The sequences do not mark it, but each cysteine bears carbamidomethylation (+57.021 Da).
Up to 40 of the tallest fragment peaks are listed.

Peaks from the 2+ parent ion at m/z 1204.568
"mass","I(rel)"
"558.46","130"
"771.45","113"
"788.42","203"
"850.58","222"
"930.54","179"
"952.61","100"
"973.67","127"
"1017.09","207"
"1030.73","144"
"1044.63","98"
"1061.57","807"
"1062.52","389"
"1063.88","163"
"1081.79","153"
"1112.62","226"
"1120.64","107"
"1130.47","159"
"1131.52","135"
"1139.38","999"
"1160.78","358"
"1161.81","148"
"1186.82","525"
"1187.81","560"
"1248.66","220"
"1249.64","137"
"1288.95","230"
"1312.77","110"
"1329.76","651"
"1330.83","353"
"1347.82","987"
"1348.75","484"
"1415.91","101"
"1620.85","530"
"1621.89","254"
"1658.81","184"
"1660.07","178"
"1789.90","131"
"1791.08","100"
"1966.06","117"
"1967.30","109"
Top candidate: NAKETEDGQFKVPTIMNEEDL
Probability correct: 99%
Modified residues: none
Bond coverage: 12 of 20
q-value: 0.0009
Species: Staphylococcus aureus
Neutral mass: 2407.121 Da
Stretches of unproven order: N1-E4, T5-D7, G8-Q9, P13-I15
Assignments:
b(7)-NH3	771.45
b(7)	788.42
b(17)(2+)	952.61
b(9)	973.67
b(18)(2+)	1017.09
y(9)-NH3	1044.63
y(9)	1061.57
y(9) M+1	1062.52
b(19)(2+)	1081.79
b(10)	1120.64
b(20)(2+)	1139.38
y(10)	1160.78
y(10) M+1	1161.81
b(11)	1248.66
b(11) M+1	1249.64
y(11)	1288.95
b(12)-H2O	1329.76
b(12)-H2O M+1	1330.83
b(12)	1347.82
b(12) M+1	1348.75
y(14)	1620.85
y(14) M+1	1621.89
b(15)	1658.81
b(16)	1789.90
b(16) M+1	1791.08
y(17)	1966.06

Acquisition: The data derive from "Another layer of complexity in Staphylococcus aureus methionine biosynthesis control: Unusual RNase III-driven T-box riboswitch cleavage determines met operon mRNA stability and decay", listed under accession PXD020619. Material from Staphylococcus aureus subsp. aureus str. Newman was analysed. Experimental condition: strain: Newman; material: cells; medium: chemically defined medium without methionine; treatment: methionine addition after methionine deprivation; dose: 10 mM methionine. Protease for the digest: trypsin. Fragment tolerance: 0.5 m/z.